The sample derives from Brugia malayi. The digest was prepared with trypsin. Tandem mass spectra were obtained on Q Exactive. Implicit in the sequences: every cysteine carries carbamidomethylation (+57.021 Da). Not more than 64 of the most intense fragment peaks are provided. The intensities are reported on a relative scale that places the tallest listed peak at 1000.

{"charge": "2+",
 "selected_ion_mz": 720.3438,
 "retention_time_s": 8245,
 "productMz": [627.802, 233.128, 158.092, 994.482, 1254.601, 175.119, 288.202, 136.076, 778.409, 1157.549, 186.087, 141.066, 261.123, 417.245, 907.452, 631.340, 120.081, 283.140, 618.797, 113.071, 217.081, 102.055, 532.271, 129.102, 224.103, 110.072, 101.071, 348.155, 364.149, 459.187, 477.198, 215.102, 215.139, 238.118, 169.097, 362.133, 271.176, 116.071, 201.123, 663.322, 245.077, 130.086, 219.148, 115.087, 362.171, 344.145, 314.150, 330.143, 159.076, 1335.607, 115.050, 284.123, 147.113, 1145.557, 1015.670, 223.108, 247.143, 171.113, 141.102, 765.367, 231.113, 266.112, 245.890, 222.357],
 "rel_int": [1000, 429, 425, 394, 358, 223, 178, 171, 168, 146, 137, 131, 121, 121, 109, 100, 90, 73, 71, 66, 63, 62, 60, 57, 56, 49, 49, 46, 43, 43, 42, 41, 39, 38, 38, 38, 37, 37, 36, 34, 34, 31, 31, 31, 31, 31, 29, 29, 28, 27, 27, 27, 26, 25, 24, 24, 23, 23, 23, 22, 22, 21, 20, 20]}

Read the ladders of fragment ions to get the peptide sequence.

The uncharged mass of the precursor at m/z 720.3438 (2+) is 1438.673 Da.

y series read C-terminus first; origin at water plus a proton (19.018):
y1 175.119: +156.101 = R
y2 288.202: +113.083 = L/I
y3 417.245: +129.043 = E
y4 532.271: +115.026 = D
y5 631.340: +99.069 = V
y6 778.409: +147.069 = F
y7 907.452: +129.043 = E
y8 994.482: +87.030 = S
y9 1157.549: +163.067 = Y
y10 1254.601: +97.052 = P
From the final y ion to the whole peptide (MH+): 185.08 = tentatively A + N, or G + Q, order unknown

The b series goes from the N-terminus, and its starting value is a proton (1.007):
b2 186.087: +185.080 = tentatively A + N, or G + Q, order unknown
b3 283.140: +97.053 = P

Reading, N- to C-terminus: (185.080 Da)PYSEFVDELR (unresolved stretches are given as masses). Leu and Ile weigh the same, so both are written L.

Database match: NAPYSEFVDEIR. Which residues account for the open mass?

Gap 185.080 -> NA (185.080)
Total: 1438.673 Da calculated, 1438.673 Da from the precursor.

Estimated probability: 99%
Peaks accounted for: 175.119 [y1]; 288.202 [y2]; 417.245 [y3]; 532.271 [y4]; 631.340 [y5]; 778.409 [y6]; 907.452 [y7]; 994.482 [y8]; 1157.549 [y9]; 1254.601 [y10]; 627.802 [y10²⁺]; 663.322 [y11²⁺]; 186.087 [b2]; 283.140 [b3]; 271.176 [y2-NH3]; 618.797 [y10-H2O²⁺]; 266.112 [b3-NH3]; 158.092 [a2]; 141.102 [internal-AP-CO]; 169.097 [internal-AP]; 215.102 [internal-VD]; 217.081 [internal-SE]; 219.148 [internal-FV-CO]; 233.128 [internal-PY-CO]; 245.077 [internal-DE]; 247.143 [internal-FV]; 261.123 [internal-PY]; 330.143 [internal-PYS-H2O]; 344.145 [internal-VDE]; 348.155 [internal-PYS]; 362.171 [internal-FVD]; 364.149 [internal-SEF]; 477.198 [internal-PYSE]; 102.055 [Imm-E]; 120.081 [Imm-F]; 136.076 [Imm-Y]